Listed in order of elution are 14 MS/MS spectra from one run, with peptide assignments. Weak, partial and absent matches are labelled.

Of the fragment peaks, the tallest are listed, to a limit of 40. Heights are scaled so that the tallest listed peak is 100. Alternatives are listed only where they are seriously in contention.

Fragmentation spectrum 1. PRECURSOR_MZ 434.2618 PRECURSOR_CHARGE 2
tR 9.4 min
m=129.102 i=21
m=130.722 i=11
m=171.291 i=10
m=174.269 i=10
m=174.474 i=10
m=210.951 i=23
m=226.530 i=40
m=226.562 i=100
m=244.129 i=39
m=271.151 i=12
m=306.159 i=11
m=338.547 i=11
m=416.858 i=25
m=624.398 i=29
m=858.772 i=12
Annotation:
244.129	y2
271.151	b2
624.398	b5
Sequence: NRKPKPQ (confidence 90%)
PTMs: none
Elemental formula: C37H66N14O10
Calculated mass: 866.5086 Da
Matched intensity: 22%

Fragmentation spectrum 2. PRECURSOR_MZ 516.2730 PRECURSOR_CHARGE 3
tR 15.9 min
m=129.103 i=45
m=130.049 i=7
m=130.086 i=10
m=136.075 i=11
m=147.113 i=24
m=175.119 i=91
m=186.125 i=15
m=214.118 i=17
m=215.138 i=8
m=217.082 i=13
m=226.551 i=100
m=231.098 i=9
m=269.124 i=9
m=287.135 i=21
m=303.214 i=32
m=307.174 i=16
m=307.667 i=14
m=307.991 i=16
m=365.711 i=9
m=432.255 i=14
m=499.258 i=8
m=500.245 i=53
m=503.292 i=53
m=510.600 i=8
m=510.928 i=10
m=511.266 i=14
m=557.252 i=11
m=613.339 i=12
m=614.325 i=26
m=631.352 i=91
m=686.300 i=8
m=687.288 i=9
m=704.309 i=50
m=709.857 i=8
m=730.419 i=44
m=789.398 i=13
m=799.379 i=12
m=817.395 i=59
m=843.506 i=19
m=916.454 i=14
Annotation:
175.119	y1
217.082	internal-SE
231.098	internal-ET
303.214	y2
307.174	y5-H2O^2+
307.667	y5-NH3^2+
365.711	y6^2+
432.255	y3
503.292	y4
510.600	prec-NH3^3+
557.252	b5-H2O
613.339	y5-H2O
614.325	y5-NH3
631.352	y5
686.300	b6-H2O
687.288	b6-NH3
704.309	b6
709.857	y12^2+
730.419	y6
789.398	a7
799.379	b7-H2O
817.395	b7
843.506	y7
916.454	b8
Sequence: KSEETELVQAEKR (confidence 99%)
PTMs: none
Elemental formula: C64H111N19O25
Calculated mass: 1545.7999 Da
Matched intensity: 63%

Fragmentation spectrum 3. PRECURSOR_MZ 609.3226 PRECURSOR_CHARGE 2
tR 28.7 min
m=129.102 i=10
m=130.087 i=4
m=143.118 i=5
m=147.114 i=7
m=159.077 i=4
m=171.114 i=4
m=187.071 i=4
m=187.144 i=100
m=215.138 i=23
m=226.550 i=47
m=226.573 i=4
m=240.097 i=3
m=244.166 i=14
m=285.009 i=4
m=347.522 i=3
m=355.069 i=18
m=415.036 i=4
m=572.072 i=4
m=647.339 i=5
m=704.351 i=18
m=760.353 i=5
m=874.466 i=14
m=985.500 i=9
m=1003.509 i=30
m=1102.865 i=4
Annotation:
129.102	y1-H2O
130.087	y1-NH3
143.118	internal-GL-CO
147.114	y1
159.077	internal-SA
171.114	internal-GL
187.071	internal-EG
187.144	a2
215.138	b2
244.166	y2
647.339	y7
874.466	y10
985.500	y11-H2O
1003.509	y11
Sequence: TIEGLGSASGTPK (confidence 99%)
PTMs: none
Elemental formula: C51H88N14O20
Calculated mass: 1216.6299 Da
Matched intensity: 67%
From protein: Peptidyl-prolyl cis-trans isomerase (FOMPIDRAFT_1025379, S8DTA1)
Location: 139-151

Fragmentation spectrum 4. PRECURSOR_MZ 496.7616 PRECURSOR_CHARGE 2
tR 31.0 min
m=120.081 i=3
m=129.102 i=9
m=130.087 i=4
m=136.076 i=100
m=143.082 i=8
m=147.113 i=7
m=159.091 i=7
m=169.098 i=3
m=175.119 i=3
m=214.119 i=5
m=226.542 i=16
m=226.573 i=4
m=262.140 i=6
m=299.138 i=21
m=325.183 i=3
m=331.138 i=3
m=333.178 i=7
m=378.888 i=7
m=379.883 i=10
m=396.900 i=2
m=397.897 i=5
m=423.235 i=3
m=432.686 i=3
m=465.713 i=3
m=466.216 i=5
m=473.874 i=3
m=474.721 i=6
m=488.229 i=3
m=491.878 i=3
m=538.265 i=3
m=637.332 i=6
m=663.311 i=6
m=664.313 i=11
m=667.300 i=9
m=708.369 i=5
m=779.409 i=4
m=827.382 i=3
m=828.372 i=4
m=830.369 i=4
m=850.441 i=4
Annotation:
120.081	immonium F
143.082	b2
175.119	y1
214.119	b3
423.235	y3
538.265	y4
637.332	y5
708.369	y6
779.409	y7
850.441	y8
Sequence: AAAAAVDFTR (confidence 90%)
PTMs: none
Elemental formula: C43H69N13O14
Calculated mass: 991.5087 Da
Matched intensity: 14%

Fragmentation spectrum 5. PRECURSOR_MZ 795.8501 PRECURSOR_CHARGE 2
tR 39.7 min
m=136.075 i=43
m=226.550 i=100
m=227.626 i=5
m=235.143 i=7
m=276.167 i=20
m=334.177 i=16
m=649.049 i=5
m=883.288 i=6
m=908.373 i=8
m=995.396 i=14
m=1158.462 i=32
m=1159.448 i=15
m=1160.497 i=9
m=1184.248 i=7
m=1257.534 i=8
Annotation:
136.075	immonium Y
276.167	y2
334.177	b3
908.373	y8
995.396	y9
1158.462	y10
1257.534	y11
Sequence: LGYVYSDEDSADTR (confidence 90%)
PTMs: none
Elemental formula: C67H99N17O28
Calculated mass: 1589.6845 Da
Matched intensity: 47%
From protein: Aminopeptidase (FOMPIDRAFT_1169421, S8DMV1)
Location: 669-682

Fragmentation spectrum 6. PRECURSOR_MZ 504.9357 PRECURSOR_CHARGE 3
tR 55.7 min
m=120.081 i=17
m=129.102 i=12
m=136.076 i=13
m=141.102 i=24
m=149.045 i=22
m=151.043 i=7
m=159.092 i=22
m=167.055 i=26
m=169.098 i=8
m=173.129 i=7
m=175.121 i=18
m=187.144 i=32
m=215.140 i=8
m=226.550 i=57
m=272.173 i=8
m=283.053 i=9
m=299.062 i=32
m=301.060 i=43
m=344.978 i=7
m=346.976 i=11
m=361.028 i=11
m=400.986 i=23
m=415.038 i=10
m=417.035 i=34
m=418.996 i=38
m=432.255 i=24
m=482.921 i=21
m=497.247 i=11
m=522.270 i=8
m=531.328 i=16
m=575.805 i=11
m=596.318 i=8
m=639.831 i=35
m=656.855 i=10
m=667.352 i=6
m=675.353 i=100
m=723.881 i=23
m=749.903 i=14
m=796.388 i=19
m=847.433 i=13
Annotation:
159.092	immonium W
175.121	y1
432.255	y4
497.247	b4
531.328	y5
596.318	b5
667.352	b6
796.388	b7
Sequence: RNPEVAEWVGSLR (confidence 99%)
PTMs: none
Elemental formula: C66H105N21O20
Calculated mass: 1511.7845 Da
Matched intensity: 15%
From protein: Uncharacterized protein (FOMPIDRAFT_141689, S8FA39)
Location: 392-404

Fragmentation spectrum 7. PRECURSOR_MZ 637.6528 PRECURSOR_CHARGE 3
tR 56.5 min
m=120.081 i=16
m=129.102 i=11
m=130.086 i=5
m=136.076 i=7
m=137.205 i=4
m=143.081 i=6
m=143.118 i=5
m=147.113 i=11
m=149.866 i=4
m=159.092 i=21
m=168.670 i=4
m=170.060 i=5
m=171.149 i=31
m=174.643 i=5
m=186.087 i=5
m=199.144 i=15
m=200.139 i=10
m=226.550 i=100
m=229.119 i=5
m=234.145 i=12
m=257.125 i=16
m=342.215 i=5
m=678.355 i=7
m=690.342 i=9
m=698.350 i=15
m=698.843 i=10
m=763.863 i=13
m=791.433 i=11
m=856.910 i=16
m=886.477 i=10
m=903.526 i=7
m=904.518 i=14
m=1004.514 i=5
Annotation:
120.081	immonium F
129.102	y1-H2O
130.086	y1-NH3
147.113	y1
159.092	immonium W
171.149	a2
199.144	b2
234.145	y2
698.350	y13^2+
763.863	y14^2+
856.910	y15^2+
Sequence: VVWMGERDNIATTGFSK (confidence 90%)
PTMs: none
Elemental formula: C84H131N23O26S
Calculated mass: 1909.9356 Da
Matched intensity: 40%

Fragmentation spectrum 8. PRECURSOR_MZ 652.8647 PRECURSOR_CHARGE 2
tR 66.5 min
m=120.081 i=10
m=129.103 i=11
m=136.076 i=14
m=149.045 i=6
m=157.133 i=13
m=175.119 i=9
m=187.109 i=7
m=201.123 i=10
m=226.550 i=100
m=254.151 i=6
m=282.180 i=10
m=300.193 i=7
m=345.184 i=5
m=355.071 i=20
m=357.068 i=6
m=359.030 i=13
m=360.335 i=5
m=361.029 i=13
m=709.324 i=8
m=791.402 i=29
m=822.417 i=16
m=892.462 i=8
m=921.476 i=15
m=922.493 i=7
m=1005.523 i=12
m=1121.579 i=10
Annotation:
120.081	immonium F
175.119	y1
187.109	b2
282.180	b3-H2O
300.193	b3
791.402	y7
892.462	y8
1005.523	y9
Sequence: VSILTPAFEATR (confidence 90%)
PTMs: none
Elemental formula: C59H97N15O18
Calculated mass: 1303.7136 Da
Matched intensity: 25%
From protein: Peptidase M24 domain-containing protein (FOMPIDRAFT_148146, S8EPN2)
Location: 137-148

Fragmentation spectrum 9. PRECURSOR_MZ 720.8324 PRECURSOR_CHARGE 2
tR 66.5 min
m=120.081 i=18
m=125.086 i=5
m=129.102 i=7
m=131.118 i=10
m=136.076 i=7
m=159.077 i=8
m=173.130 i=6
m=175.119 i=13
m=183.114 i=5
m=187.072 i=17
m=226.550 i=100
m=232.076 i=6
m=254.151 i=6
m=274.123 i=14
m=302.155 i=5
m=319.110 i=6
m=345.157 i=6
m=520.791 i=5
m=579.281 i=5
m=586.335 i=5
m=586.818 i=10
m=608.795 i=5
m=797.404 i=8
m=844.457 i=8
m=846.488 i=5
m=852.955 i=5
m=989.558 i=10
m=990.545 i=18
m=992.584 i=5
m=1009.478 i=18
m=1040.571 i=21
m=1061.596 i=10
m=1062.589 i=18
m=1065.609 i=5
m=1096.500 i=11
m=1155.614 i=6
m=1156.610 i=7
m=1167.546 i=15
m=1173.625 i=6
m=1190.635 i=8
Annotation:
120.081	immonium F
175.119	y1
274.123	b2
319.110	internal-C(cam)AS
345.157	b3
579.281	y5
797.404	y7
1009.478	y9
1096.500	y10
1167.546	y11
Sequence: IC(cam)ASPDFAAFADR (confidence 99%)
PTMs: carbamidomethylation on C2
Elemental formula: C63H93N17O20S
Calculated mass: 1439.6503 Da
Matched intensity: 26%
From protein: K Homology domain-containing protein (FOMPIDRAFT_148739, S8EG84)
Location: 695-707

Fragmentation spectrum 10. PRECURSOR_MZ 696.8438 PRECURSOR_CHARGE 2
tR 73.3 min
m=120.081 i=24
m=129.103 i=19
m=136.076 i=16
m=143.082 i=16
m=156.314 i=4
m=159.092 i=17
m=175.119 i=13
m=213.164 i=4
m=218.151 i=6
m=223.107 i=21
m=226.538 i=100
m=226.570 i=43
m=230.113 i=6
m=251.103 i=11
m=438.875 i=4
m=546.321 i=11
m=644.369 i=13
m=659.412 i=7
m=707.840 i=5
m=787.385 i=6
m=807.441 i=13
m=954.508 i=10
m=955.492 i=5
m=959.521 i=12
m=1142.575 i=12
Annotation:
120.081	immonium F
136.076	immonium Y
175.119	y1
223.107	a2
251.103	b2
644.369	y6
807.441	y7
954.508	y8
1142.575	y10
Sequence: SYSTFYGLIGER (confidence 90%)
PTMs: none
Elemental formula: C64H93N15O20
Calculated mass: 1391.6721 Da
Matched intensity: 33%

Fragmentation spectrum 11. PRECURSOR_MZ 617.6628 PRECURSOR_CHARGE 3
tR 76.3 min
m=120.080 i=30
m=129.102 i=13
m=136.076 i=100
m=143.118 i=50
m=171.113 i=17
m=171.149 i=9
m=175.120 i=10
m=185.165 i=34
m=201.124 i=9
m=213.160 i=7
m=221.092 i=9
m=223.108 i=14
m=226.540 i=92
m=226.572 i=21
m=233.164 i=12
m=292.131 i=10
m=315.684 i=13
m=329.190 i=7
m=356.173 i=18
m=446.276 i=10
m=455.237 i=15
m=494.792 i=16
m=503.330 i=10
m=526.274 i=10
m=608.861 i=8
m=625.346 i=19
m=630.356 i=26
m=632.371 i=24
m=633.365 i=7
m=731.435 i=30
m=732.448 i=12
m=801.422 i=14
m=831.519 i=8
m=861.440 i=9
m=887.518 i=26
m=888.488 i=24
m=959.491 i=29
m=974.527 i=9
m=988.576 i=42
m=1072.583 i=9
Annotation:
120.080	immonium F
175.120	y1
185.165	a2
213.160	b2
315.684	y6^2+
446.276	y4
630.356	y6
801.422	y8
959.491	y10
1072.583	y11
Sequence: VISGAGFFIASGNPSLASR (confidence 90%)
PTMs: none
Elemental formula: C83H131N23O25
Calculated mass: 1849.9686 Da
Matched intensity: 22%
From protein: Linoleate diol synthase (FOMPIDRAFT_99109, S8FQU7)
Location: 674-692

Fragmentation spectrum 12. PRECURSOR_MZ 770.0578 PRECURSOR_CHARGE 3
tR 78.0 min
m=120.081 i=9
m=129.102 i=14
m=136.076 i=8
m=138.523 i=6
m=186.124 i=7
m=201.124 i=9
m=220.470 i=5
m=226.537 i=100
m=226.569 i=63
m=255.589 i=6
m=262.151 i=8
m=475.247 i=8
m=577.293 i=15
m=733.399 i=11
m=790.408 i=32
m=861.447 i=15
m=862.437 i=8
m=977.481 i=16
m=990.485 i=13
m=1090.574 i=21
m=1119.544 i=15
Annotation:
262.151	y2
577.293	y5
790.408	y8
861.447	y9
977.481	b9
990.485	y10
1090.574	b10
1119.544	y11
Sequence: IWDHAPGSLLVEEAGGVVTDSR (confidence 90%)
PTMs: none
Elemental formula: C101H158N28O34
Calculated mass: 2307.1495 Da
Matched intensity: 35%

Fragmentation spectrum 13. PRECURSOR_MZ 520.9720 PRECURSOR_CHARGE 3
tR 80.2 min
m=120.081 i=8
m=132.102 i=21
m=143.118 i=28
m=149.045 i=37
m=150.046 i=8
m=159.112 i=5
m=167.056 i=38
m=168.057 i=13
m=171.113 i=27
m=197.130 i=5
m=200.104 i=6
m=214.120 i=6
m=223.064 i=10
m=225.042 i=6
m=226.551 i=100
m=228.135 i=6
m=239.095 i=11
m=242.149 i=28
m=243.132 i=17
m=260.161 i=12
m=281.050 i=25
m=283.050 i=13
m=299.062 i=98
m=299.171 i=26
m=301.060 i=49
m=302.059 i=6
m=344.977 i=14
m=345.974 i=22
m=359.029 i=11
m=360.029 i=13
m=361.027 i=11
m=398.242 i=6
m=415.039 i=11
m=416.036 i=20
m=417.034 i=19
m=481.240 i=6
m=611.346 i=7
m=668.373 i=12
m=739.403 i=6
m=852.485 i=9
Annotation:
159.112	a2
668.373	y5
739.403	y6
852.485	y7
Sequence: VSPAQIILAWHVAR (confidence 60%)

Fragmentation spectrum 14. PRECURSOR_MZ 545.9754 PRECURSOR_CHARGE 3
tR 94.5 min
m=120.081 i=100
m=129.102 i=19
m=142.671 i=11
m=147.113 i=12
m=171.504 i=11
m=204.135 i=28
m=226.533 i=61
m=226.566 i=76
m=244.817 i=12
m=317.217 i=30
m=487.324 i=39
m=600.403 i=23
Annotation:
120.081	immonium F
129.102	y1-H2O
147.113	y1
204.135	y2
317.217	y3
487.324	y5
600.403	y6
Sequence: KVGLDDFNFLAVLGK (confidence 90%)
PTMs: none
Elemental formula: C77H122N18O21
Calculated mass: 1634.9032 Da
Matched intensity: 59%

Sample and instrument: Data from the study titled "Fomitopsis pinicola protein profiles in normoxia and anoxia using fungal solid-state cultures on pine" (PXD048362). Source organism: Fomitopsis pinicola. Proteins were cut into peptides with trypsin. For these measurements the instrument was Orbitrap Exploris 480.